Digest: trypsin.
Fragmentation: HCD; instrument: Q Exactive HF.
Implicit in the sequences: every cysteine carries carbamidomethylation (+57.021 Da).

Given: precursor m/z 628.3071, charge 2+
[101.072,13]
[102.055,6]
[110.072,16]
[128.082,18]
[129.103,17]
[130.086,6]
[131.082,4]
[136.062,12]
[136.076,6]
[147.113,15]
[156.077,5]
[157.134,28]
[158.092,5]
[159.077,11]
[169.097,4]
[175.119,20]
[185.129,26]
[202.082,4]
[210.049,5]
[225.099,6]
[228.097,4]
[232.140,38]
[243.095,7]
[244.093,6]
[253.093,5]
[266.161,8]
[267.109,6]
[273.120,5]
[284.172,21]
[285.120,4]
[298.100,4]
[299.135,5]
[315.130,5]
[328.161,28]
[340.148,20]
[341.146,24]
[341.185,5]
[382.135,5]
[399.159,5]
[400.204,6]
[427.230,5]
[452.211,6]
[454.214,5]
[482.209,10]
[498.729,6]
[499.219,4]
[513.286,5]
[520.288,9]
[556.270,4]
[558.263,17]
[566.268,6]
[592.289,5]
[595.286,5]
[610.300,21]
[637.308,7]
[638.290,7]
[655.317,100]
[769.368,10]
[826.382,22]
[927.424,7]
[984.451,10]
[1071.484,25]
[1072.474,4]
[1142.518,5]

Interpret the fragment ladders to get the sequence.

The uncharged mass of the precursor at m/z 628.3071 (2+) is 1254.600 Da.

y ions read from the C-terminal end; the starting point is water plus a proton (19.018):
y1 175.119: +156.101 = R
y2 232.140: +57.021 = G
y ion 558.263: +326.123 = maybe Y + Y
y ion 655.317: +97.054 = P
y ion 769.368: +114.051 = N
y ion 826.382: +57.014 = G
y ion 927.424: +101.042 = T
y ion 984.451: +57.027 = G
y ion 1071.484: +87.033 = S
y ion 1142.518: +71.034 = A
What is left from the last y ion to MH+: 113.09 = L/I

Partial sequence: LASGTGNP<326.123>GR. Leu and Ile weigh the same, so both are written L.

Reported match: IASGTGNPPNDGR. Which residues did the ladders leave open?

PND accounts for the 326.123 gap (calc. 326.123).
Whole peptide: calculated 1254.595 Da, measured 1254.600.

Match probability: 99%
Identified fragments: y_1 = 175.119; y_2 = 232.140; y_5 = 558.263; y_6 = 655.317; y_6²⁺ = 328.161; y_7 = 769.368; y_8 = 826.382; y_9 = 927.424; y_10 = 984.451; y_11 = 1071.484; y_12 = 1142.518; b_2 = 185.129; y_1-NH3 = 158.092; y_6-H2O = 637.308; y_6-NH3 = 638.290; a_2 = 157.134; int AS-CO = 131.082; int AS = 159.077; int TGN = 273.120